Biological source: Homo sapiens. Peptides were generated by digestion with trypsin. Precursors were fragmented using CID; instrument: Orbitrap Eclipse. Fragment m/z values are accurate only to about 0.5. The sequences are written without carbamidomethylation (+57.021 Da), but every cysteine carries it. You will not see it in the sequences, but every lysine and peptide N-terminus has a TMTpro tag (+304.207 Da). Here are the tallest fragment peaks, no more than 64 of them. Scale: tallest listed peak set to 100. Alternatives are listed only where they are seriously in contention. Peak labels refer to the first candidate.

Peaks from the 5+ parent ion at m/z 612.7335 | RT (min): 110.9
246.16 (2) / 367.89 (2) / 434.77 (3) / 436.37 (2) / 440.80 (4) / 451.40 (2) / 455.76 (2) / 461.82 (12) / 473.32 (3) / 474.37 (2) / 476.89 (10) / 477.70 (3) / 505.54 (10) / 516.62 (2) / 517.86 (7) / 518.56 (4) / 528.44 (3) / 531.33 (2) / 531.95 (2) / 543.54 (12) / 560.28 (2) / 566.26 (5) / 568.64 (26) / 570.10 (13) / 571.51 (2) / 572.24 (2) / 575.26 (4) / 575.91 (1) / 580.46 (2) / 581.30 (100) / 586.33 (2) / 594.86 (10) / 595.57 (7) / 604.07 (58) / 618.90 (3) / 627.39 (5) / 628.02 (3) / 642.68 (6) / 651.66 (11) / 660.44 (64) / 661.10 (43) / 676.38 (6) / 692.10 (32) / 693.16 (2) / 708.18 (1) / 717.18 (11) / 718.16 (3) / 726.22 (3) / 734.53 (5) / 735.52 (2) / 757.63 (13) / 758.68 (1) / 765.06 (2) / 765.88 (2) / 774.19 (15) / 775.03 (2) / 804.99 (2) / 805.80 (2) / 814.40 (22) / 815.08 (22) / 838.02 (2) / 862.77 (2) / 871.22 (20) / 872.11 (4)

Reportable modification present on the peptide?
No, none to report.

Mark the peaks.
ion	m/z
y2 +DK	566.26
y4 +PA	734.53
y7++ +TYH	568.64
y8++ +A	604.07
y9++ +L	660.44
y10++ +I	717.18
y11++ +N	774.19
b3++ +SQK	476.89
b4++ +W	570.10
b6++ +DE	692.10
b7++ +M	757.63
b8++ +N	814.40
b9++ or y5	871.22
y4 M+1	735.52

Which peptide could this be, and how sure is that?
{"SQKWDEMNILATYHPADK": "99%"}

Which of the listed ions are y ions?
y2, y4, y7, y8, y9, y10 and y11.

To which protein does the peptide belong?
Protein phosphatase inhibitor 2 (PPP1R2, P41236), residues 44 to 61.